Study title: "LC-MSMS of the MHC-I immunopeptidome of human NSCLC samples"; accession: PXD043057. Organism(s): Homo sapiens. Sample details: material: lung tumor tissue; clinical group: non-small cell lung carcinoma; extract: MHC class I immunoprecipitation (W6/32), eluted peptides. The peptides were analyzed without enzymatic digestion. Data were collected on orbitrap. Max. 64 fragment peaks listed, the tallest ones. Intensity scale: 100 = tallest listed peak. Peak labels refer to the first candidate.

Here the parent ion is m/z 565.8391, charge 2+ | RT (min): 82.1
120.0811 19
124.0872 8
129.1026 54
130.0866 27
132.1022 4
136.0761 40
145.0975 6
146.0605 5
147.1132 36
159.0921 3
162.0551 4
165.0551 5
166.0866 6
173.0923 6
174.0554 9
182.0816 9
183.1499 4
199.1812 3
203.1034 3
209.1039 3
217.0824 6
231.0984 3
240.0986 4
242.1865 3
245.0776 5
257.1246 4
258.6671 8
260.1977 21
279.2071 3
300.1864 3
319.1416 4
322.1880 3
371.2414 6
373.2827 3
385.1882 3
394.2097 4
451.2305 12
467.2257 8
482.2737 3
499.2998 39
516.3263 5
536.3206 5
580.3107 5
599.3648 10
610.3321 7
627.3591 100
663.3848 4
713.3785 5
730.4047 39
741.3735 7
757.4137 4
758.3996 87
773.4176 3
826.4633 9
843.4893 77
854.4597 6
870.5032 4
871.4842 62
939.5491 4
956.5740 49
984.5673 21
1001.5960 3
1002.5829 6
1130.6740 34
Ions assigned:
147.1132 y1
260.1977 y2
373.2827 y3
371.2414 b3
499.2998 b4
627.3591 b5
758.3996 b6
871.4842 b7
984.5673 b8
129.1026 y1-H2O
130.0866 y1-NH3
242.1865 y2-H2O
482.2737 b4-NH3
610.3321 b5-NH3
741.3735 b6-NH3
854.4597 b7-NH3
599.3648 a5
730.4047 a6
843.4893 a7
956.5740 a8
1130.6740 precursor
257.1246 int(QQ)
Candidates, best first: {"RTLQQMLLK": "confident, 99%"}
Modifications: none
Formula: C49H91N15O13S
Theoretical neutral mass: 1129.6641 Da
Bond coverage: 6 of 8
From protein: Inositol 1,4,5-trisphosphate-gated calcium channel ITPR3 (ITPR3, Q14573)
Organism: Homo sapiens
Precursor neutral mass: 1129.664 Da